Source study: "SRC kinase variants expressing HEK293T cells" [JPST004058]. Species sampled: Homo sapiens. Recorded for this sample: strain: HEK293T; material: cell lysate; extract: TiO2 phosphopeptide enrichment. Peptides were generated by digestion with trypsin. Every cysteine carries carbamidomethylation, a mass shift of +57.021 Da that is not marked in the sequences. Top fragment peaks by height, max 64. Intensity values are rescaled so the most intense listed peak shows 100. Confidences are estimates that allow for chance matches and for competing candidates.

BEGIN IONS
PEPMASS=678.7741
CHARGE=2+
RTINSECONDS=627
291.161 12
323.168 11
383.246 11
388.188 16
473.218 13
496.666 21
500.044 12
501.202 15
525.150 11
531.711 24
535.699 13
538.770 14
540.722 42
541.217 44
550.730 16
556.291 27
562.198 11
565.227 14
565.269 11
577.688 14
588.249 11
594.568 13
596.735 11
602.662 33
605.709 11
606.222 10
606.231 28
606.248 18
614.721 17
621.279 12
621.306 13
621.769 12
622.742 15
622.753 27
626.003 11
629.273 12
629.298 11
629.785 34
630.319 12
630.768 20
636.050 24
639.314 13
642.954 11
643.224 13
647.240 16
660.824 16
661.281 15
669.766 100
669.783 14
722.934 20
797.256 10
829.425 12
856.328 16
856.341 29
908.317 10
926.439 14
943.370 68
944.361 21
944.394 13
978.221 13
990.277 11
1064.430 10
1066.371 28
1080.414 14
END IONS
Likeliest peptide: [Acetyl]-AYHSGY[Phospho]GAHGSK
Estimated confidence: 99%
Calculated mass: 1355.5296 Da
Precursor error: +3.0 ppm
Cleavages seen: 7 of 11
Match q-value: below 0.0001
Peak identities: 291.161 is y3, 501.202 is b4, 531.711 is y10-H2O²⁺, 540.722 is y10²⁺, 556.291 is y6, 562.198 is b10²⁺, 605.709 is b11²⁺, 629.785 is p-H3PO4²⁺, 669.766 is p-H2O²⁺, 856.341 is y8, 943.370 is y9, 1066.371 is b9, 1080.414 is y10